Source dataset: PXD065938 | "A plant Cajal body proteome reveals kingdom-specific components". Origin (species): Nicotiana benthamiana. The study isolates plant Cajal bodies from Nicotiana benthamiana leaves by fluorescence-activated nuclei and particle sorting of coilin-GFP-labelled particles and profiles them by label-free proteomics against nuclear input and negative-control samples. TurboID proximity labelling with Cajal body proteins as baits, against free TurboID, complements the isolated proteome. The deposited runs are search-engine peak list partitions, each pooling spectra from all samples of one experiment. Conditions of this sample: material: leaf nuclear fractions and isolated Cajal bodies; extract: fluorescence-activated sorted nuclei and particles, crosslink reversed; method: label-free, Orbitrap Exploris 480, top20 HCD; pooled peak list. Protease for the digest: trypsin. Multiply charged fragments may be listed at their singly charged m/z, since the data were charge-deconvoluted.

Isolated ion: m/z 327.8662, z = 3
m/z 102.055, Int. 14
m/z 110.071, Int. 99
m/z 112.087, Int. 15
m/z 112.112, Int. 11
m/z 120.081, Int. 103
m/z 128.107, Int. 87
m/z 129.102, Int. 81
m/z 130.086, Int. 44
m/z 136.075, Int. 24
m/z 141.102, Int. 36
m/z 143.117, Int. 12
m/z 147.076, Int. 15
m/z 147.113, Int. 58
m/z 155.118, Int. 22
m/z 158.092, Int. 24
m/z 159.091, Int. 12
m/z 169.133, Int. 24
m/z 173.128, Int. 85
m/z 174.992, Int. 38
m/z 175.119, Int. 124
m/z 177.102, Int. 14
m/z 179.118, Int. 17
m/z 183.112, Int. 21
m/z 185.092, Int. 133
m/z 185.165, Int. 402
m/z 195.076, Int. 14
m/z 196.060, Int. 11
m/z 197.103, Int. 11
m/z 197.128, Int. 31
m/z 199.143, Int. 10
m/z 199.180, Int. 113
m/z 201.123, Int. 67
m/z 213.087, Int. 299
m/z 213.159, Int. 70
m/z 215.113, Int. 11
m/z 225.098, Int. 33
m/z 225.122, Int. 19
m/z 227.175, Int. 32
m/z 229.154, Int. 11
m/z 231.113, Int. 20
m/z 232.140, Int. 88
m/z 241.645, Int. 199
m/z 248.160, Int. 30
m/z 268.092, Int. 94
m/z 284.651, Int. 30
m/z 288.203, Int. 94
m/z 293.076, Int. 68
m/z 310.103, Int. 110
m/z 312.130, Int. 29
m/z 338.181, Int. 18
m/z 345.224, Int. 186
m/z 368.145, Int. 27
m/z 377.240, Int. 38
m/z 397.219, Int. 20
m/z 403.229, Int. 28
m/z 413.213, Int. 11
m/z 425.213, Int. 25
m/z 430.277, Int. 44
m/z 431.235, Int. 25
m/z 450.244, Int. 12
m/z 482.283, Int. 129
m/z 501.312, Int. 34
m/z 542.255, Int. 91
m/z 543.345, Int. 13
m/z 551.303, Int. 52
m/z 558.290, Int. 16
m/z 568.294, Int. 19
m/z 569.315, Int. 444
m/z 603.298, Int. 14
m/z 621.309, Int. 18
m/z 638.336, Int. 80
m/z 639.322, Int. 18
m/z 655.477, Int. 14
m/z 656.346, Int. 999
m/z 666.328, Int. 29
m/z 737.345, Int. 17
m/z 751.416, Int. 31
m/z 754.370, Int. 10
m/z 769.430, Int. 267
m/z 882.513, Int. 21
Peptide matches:
- VILSSHLGR [0.99]
Modified residues: none
Molecular formula: C43H76N14O12
Theoretical neutral mass: 980.5767 Da
Error: +0.1 ppm
Explained intensity: 64%
Bonds covered: 8 of 8
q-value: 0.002
Peaks accounted for: 110.071 = imm(H), 112.087 = imm(R-NH3), 158.092 = y1-NH3, 173.128 = int(LS-CO), 175.119 = y1, 183.112 = int(LS-H2O), 185.165 = a2, 197.103 = int(SH-CO), 199.180 = int(IL-CO), 201.123 = int(LS), 213.159 = b2, 215.113 = y2-NH3, 225.098 = int(SH), 227.175 = int(IL), 232.140 = y2, 241.645 = y4++, 312.130 = int(SSH), 338.181 = int(SHL), 345.224 = y3, 425.213 = int(LSSH), 482.283 = y4, 551.303 = y5-H2O, 569.315 = y5, 638.336 = y6-H2O, 639.322 = y6-NH3, 656.346 = y6, 751.416 = y7-H2O, 769.430 = y7, 882.513 = y8